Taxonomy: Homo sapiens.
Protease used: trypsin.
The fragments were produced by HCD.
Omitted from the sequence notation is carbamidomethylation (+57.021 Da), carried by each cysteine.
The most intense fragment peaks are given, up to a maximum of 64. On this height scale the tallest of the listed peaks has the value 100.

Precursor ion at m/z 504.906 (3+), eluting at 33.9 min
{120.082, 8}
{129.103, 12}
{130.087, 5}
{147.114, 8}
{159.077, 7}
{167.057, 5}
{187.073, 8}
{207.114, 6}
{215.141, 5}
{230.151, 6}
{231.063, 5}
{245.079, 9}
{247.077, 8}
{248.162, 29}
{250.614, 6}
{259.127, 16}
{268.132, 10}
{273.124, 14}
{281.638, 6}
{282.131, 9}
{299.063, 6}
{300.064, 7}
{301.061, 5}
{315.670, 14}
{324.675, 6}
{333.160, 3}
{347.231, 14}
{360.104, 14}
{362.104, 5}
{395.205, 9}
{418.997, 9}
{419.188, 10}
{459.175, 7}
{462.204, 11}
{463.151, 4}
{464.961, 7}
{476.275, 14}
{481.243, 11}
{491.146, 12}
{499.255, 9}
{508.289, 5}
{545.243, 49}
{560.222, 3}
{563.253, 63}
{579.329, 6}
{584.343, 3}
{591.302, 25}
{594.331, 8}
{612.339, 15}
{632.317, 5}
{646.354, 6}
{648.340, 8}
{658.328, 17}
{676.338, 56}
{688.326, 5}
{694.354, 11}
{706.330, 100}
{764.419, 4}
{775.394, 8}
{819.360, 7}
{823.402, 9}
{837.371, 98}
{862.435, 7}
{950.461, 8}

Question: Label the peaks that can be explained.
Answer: y1 = 147.114, y2 = 248.162, y3 = 347.231, y4 = 476.275, y5 = 591.302, y6 = 706.330, y7 = 837.371, y7^2 = 419.188, y8 = 950.461, b3 = 333.160, b4 = 462.204, b5 = 563.253, b5^2 = 282.131, b6 = 676.338, y1-18 = 129.103, y1-17 = 130.087, y2-18 = 230.151, y6-18 = 688.326, y7-18 = 819.360, b5-64 = 499.255, b5-18 = 545.243, b5-18^2 = 273.124, b6-64 = 612.339, b6-18 = 658.328, a6 = 648.340, internal-TI = 215.141, internal-DD = 231.063, internal-DE = 245.079, internal-MD = 247.077, internal-DDE = 360.104, internal-MDD = 362.104, internal-DDEV = 459.175, internal-MDDE = 491.146

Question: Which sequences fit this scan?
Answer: KGM[Oxidation]ETIMDDEVTK 0.99